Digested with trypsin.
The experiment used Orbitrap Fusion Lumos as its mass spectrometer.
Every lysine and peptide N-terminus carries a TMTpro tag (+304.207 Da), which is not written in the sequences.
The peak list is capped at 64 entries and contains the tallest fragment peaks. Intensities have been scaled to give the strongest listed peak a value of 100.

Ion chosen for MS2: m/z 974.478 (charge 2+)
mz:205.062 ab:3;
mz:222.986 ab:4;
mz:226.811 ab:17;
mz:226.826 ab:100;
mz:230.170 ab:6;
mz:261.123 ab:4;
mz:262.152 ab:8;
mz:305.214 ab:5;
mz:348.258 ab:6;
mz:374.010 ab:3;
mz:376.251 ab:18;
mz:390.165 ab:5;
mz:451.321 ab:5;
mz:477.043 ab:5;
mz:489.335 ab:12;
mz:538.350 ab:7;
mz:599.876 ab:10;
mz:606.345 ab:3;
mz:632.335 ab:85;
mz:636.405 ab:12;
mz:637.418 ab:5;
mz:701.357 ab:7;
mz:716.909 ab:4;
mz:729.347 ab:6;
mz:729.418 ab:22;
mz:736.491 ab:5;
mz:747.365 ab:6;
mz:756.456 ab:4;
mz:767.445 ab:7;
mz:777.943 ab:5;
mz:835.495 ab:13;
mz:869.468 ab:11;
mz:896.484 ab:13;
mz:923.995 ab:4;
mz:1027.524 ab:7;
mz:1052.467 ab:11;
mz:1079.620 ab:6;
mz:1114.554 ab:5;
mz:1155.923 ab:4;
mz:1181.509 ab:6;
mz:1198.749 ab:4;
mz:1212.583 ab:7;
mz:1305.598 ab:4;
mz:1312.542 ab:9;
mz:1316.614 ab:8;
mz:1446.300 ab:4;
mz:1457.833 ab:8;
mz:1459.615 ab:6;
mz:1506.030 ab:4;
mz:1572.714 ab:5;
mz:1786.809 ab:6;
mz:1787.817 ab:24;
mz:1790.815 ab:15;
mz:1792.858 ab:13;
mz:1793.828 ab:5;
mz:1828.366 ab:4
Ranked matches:
  ALFMEMSSN[+0.9840]GIAESR (99%)
Mods: deamidation on N9
Elemental formula: C76[13C]7H135N19[15N]2O28S2
Intensity explained: 39%
From protein: Guanosine monophosphate reductase (B9G79_10140, A0A1Z3N8V4)
Residues: 326-340
Protein's organism: Bdellovibrio bacteriovorus
Peaks accounted for:
mz:205.062 ab:3 = none;
mz:222.986 ab:4 = none;
mz:226.811 ab:17 = none;
mz:226.826 ab:100 = none;
mz:230.170 ab:6 = none;
mz:261.123 ab:4 = none;
mz:262.152 ab:8 = y2;
mz:305.214 ab:5 = whole tag;
mz:348.258 ab:6 = a1;
mz:374.010 ab:3 = none;
mz:376.251 ab:18 = b1;
mz:390.165 ab:5 = none;
mz:451.321 ab:5 = none;
mz:477.043 ab:5 = none;
mz:489.335 ab:12 = b2;
mz:538.350 ab:7 = none;
mz:599.876 ab:10 = none;
mz:606.345 ab:3 = none;
mz:632.335 ab:85 = y6;
mz:636.405 ab:12 = b3;
mz:637.418 ab:5 = none;
mz:701.357 ab:7 = none;
mz:716.909 ab:4 = none;
mz:729.347 ab:6 = y7-18;
mz:729.418 ab:22 = none;
mz:736.491 ab:5 = none;
mz:747.365 ab:6 = y7;
mz:756.456 ab:4 = none;
mz:767.445 ab:7 = b4;
mz:777.943 ab:5 = none;
mz:835.495 ab:13 = none;
mz:869.468 ab:11 = none;
mz:896.484 ab:13 = b5;
mz:923.995 ab:4 = none;
mz:1027.524 ab:7 = b6;
mz:1052.467 ab:11 = y10;
mz:1079.620 ab:6 = none;
mz:1114.554 ab:5 = b7;
mz:1155.923 ab:4 = none;
mz:1181.509 ab:6 = y11;
mz:1198.749 ab:4 = none;
mz:1212.583 ab:7 = none;
mz:1305.598 ab:4 = none;
mz:1312.542 ab:9 = y12;
mz:1316.614 ab:8 = b9;
mz:1446.300 ab:4 = none;
mz:1457.833 ab:8 = none;
mz:1459.615 ab:6 = y13;
mz:1506.030 ab:4 = none;
mz:1572.714 ab:5 = y14;
mz:1786.809 ab:6 = none;
mz:1787.817 ab:24 = none;
mz:1790.815 ab:15 = none;
mz:1792.858 ab:13 = none;
mz:1793.828 ab:5 = none;
mz:1828.366 ab:4 = none